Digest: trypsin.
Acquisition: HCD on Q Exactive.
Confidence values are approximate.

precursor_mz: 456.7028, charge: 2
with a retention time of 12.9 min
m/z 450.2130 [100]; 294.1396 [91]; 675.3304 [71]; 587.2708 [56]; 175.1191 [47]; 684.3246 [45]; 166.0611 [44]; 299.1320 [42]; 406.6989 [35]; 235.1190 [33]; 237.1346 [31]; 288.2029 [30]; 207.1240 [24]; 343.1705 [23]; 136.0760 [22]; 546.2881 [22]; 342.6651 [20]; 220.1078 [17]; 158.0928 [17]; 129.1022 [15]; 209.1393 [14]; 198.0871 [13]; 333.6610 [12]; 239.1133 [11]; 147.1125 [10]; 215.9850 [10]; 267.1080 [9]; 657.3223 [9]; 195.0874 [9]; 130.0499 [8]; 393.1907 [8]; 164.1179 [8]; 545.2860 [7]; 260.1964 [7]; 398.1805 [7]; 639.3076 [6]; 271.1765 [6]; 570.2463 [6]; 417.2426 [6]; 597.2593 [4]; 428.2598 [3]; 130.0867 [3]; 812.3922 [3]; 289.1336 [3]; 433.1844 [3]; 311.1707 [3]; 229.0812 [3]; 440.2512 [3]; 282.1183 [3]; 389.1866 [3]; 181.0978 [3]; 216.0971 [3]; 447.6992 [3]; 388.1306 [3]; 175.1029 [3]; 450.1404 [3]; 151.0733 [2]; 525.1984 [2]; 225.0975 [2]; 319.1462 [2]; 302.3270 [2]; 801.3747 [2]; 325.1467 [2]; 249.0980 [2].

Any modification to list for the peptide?
Yes. Reportable: acetylation on the N-terminus.

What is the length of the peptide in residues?
8 residues long.

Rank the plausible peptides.
[+42.0106]-GEPHGSMR (confidence 99%)

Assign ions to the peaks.
175.1191: y1
393.1907: y3
450.2130: y4
587.2708: y5
294.1396: y5 2+
684.3246: y6
342.6651: y6 2+
229.0812: b2
158.0928: y1-NH3
289.1336: y2-NH3
433.1844: y4-NH3
570.2463: y5-NH3
333.6610: y6-H2O 2+
398.1805: y7-H2O 2+
447.6992: p-H2O 2+
195.0874: internal HG
207.1240: internal PH-CO
235.1190: internal PH
282.1183: internal HGS

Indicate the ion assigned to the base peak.
That's y4 at m/z 450.2130, in other words the last 4 residues (GSMR), charge 1+.

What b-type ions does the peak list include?
b2.

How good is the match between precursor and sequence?
Since the calculated m/z is 456.7033, the error works out to -1.0 ppm.

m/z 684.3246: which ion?
m/z 684.3246 is assigned as y6, that is, the last 6 residues (PHGSMR), charge 1+.